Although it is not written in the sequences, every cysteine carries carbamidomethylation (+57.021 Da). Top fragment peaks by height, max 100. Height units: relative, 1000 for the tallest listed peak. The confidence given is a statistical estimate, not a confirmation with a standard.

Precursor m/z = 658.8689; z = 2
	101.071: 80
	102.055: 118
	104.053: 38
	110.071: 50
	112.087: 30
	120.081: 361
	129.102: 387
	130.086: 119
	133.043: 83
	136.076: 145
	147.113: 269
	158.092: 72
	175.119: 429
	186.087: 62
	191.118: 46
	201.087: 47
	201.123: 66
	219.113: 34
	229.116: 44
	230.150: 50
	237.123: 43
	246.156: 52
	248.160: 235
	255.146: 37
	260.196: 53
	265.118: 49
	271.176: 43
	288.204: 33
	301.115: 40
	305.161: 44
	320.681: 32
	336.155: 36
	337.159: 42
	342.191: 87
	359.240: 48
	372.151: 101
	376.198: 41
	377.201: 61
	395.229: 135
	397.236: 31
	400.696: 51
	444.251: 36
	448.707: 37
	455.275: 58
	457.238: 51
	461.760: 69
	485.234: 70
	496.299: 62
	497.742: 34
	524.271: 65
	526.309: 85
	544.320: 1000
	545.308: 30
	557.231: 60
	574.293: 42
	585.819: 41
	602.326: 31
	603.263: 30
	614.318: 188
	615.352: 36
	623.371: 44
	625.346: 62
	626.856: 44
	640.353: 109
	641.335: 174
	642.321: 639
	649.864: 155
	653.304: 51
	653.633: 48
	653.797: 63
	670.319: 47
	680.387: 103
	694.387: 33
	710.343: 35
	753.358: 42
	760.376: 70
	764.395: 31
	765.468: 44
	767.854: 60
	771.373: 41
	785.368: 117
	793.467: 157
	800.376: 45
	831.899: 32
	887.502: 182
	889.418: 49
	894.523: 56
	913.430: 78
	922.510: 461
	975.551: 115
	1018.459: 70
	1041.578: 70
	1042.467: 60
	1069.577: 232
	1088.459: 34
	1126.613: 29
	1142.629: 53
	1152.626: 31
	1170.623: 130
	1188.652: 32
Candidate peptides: {"NARPALGIEFTK": 0.99}
Mods: none; Molecular formula: C59H97N17O17; Calculated mass: 1315.7248 Da; Error: -1.2 ppm; Bonds covered: 8 of 11; Neutral mass: 1315.723 Da
Matched peaks: 102.055 (immonium E), 112.087 (immonium R-NH3), 120.081 (immonium F), 129.102 (y1-H2O), 130.086 (y1-NH3), 147.113 (y1), 158.092 (a2), 186.087 (b2), 230.150 (y2-H2O), 248.160 (y2), 342.191 (b3), 395.229 (y3), 397.236 (b8²⁺), 461.760 (b9²⁺), 524.271 (y4), 585.819 (b11²⁺), 623.371 (b6), 649.864 (precursor-H2O²⁺), 680.387 (b7), 765.468 (a8), 793.467 (b8), 922.510 (b9), 975.551 (y9), 1041.578 (a10), 1069.577 (b10), 1142.629 (a11), 1152.626 (b11-H2O), 1170.623 (b11)

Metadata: Digestion: trypsin. Peptides were fragmented with HCD and the spectra were recorded on Orbitrap Exploris 480.